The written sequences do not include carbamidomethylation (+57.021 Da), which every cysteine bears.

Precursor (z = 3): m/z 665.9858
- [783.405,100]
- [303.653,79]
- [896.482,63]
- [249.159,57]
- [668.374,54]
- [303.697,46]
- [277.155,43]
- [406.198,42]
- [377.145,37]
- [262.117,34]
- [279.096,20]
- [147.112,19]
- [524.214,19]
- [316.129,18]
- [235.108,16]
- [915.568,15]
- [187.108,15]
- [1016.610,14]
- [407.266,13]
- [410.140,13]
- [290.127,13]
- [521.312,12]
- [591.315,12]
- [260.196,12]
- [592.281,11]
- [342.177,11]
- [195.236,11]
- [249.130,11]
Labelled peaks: 147.112 = y1 | 260.196 = y2 | 407.266 = y3 | 521.312 = y4 | 668.374 = y5 | 783.405 = y6 | 896.482 = y7 | 277.155 = b2 | 406.198 = b3 | 592.281 = b4 | 249.159 = a2 | 262.117 = int(FN) | 279.096 = int(YD) | 316.129 = int(EW) | 377.145 = int(DFN) | 410.140 = int(MYD) | 524.214 = int(DFNF)
Shortlist:
- YLEWMYDVLDFNFLK (0.90)
Theoretical neutral mass: 1994.9488 Da | Mass error: -6.6 ppm | Matched intensity: 70% | Bond coverage: 10 of 14 | Source protein: Acyl-[acyl-carrier-protein] thioesterase (IGS65_001560, A0AAX1K3G6) | Location: 175-189

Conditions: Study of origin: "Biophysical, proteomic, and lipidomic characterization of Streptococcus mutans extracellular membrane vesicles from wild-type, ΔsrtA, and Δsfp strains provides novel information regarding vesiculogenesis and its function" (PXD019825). The sample material stems from Streptococcus mutans serotype C. Sample details: material: cytoplasmic membrane; medium: Terleckyj defined medium; genotype: wild type. The peptides result from digestion with trypsin. The mass spectrometer used for acquisition was Q Exactive HF.